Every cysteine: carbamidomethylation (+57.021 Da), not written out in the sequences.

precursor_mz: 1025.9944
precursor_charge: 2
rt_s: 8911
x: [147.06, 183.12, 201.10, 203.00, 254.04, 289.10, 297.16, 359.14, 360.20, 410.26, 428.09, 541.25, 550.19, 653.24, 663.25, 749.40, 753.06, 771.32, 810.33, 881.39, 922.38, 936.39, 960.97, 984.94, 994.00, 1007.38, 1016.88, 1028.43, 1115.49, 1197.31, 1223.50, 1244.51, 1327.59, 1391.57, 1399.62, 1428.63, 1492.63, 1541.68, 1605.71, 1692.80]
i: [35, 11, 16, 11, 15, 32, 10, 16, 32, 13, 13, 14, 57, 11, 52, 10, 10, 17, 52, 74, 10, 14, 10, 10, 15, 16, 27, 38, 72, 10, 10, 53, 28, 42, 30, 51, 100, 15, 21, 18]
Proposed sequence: LSASSLTM(+15.99)ESFAFLW(+3.99)AGGR - 90%
Precursor error: -4.3 ppm | Share of listed intensity explained: 71% | From protein: Heterogeneous nuclear ribonucleoprotein U (Hnrnpu, Q8VEK3) | Location: 282-300 | Species: Mus musculus | Observed mass: 2049.974 Da | Residues whose order the peaks leave open: L1-S2, A3-S4, G17-R19
Ions assigned: y3+ +GGR at 289.10, y4+ +A at 360.20, y5+ +W(+3.99) at 550.19, y6+ +L at 663.25, y7+ +F at 810.33, y8+ +A at 881.39, y9+ +F at 1028.43, y10+ +S at 1115.49, y11+ +E at 1244.51, y12+ +M(+15.99) at 1391.57, y13+ +T at 1492.63, y14+ +L at 1605.71, y15+ +S at 1692.80, b2+ +LS at 201.10, b4+ +AS at 359.14, b9+ at 936.39, b2-H2O+ at 183.12, b3-H2O+ at 254.04, b5-H2O+ at 428.09, b6-H2O+ at 541.25, b12-H2O+ at 1223.50, p-H2O++ at 1016.88

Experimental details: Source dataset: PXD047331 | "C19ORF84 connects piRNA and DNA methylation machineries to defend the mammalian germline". The sample was prepared from Mus musculus. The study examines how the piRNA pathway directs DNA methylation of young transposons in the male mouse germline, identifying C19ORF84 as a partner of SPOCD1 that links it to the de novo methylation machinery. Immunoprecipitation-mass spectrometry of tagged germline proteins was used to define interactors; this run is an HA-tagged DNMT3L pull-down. enzyme=trypsin. How were the spectra acquired? On Orbitrap Fusion Lumos, using HCD. Expect fragment mass errors of up to 0.5 m/z.